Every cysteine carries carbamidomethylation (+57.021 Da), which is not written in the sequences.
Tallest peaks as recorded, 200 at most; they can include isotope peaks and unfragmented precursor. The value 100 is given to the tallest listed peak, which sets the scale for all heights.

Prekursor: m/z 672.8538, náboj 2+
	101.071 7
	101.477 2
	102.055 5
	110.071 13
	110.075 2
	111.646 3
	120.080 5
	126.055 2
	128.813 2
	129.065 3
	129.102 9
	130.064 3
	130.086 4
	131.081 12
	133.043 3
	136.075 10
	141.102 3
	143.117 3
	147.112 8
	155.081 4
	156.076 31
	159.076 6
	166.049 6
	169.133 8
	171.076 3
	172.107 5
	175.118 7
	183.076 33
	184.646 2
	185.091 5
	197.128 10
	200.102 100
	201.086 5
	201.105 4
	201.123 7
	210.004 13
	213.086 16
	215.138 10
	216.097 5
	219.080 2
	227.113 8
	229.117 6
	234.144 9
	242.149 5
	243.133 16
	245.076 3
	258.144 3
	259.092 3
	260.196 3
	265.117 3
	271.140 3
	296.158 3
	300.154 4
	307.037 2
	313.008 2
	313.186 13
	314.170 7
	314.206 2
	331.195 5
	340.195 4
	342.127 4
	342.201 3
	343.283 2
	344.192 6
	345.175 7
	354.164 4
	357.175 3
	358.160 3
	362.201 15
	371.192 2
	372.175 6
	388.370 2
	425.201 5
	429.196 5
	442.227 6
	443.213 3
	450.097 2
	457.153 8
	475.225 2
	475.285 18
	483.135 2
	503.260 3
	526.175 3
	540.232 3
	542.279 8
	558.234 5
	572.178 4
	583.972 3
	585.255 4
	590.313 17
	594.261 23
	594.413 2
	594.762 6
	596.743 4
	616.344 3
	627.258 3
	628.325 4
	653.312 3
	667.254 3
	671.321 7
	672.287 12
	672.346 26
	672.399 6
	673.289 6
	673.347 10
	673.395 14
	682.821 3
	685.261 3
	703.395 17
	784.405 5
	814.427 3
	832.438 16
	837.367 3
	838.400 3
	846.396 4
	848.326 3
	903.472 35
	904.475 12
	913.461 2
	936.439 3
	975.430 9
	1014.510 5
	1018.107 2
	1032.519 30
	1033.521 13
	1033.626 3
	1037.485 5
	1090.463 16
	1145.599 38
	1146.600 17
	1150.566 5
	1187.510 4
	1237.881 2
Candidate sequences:
  AQLEAEIDIQSK | almost certain, 99%
Modifications: none; Formula: C57H97N15O22; Precursor error: -0.2 ppm; Share of listed intensity explained: 53%; Bonds covered: 10 of 11; Protein match: Major antigen-like (LOC116302485, A0A6P8ILG1); Location: 2518-2529; Peptide ends: one end was not made by the enzyme; Residues whose order the peaks leave open: A1-Q2
Labelled peaks:
* 147.112 = y1
* 234.144 = y2
* 362.201 = y3
* 475.285 = y4
* 590.313 = y5
* 703.395 = y6
* 832.438 = y7
* 903.472 = y8
* 1032.519 = y9
* 1145.599 = y10
* 200.102 = b2
* 313.186 = b3
* 442.227 = b4
* 129.102 = y1-H2O
* 130.086 = y1-NH3
* 344.192 = y3-H2O
* 345.175 = y3-NH3
* 814.427 = y7-H2O
* 1014.510 = y9-H2O
* 628.325 = y11-H2O++
* 183.076 = b2-NH3
* 296.158 = b3-NH3
* 425.201 = b4-NH3
* 172.107 = a2
* 201.086 = internal EA
* 201.123 = internal ID-CO
* 215.138 = internal LE-CO
* 216.097 = internal QS
* 229.117 = internal ID
* 242.149 = internal QL
* 243.133 = internal LE
* 314.170 = internal LEA
* 342.201 = internal IDI
* 357.175 = internal DIQ
* 358.160 = internal EID
* 371.192 = internal QLE
* 429.196 = internal AEID
* 443.213 = internal LEAE
* 101.071 = imm Q
* 102.055 = imm E
* 201.105 = b2 isotope
* 904.475 = y8 isotope
* 1033.521 = y9 isotope
* 1146.600 = y10 isotope

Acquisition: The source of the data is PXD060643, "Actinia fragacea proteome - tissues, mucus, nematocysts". Species sampled: Actinia fragacea. The sample: extract: SDT buffer protein extract, trypsin digest. Enzyme used for proteolysis: trypsin. Data acquired on Q Exactive HF.